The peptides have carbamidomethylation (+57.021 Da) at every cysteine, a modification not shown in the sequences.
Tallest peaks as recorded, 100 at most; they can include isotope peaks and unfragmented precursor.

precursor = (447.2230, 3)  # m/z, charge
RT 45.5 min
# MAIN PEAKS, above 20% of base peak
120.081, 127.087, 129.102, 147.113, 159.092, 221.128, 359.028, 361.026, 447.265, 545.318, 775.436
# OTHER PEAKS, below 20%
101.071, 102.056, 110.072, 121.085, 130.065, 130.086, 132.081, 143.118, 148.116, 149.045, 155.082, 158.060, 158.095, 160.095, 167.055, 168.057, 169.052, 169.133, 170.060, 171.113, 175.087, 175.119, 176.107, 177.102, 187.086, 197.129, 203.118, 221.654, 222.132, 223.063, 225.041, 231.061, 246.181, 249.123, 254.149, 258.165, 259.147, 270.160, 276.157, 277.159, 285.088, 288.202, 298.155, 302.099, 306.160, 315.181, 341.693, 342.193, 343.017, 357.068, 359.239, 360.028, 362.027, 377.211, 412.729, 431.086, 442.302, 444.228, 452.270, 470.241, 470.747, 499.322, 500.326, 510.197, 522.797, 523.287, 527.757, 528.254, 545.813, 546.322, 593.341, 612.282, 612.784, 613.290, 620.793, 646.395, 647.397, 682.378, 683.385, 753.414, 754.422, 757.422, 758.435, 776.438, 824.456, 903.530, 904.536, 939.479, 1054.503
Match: VWDDAAHWALR - 99%
PTMs: none | Precursor mass error: +0.2 ppm | Intensity explained: 26% | Bonds covered: 10 of 10 | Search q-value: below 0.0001 | Protein: Acyl-CoA dehydrogenase (FRAAL4883, Q0RG65) | Residues: 74-84 | Species: Frankia alni | Order not fixed by the main ion series: none
Assigned peaks: 159.09 imm(W) | 545.32 y4 | 110.07 imm(H) | 175.12 y1 | 682.38 y5 | 341.69 y5++ | 612.28 y10-NH3++ | 527.76 y9++ | 359.24 y3 | 612.78 y10-NH3++ isotope | 302.10 int DDA | 753.41 y6 | 546.32 y4 isotope | 528.25 y9++ isotope | 412.73 y7++ | 470.24 y8++ | 1054.50 y9 | 683.39 y5 isotope | 824.46 y7 | 342.19 y5++ isotope | 620.79 y10++ | 939.48 y8 | 377.21 y6++ | 754.42 y6 isotope | 160.10 imm(W) isotope | 470.75 y8++ isotope | 158.10 y1-NH3 | 288.20 y2 | 613.29 y10-NH3++ 2nd isotope

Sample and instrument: The origin of the sample is Frankia alni ACN14a. Sample conditions: strain: ACN14a. Digestion: trypsin. Analysis was carried out on Q Exactive.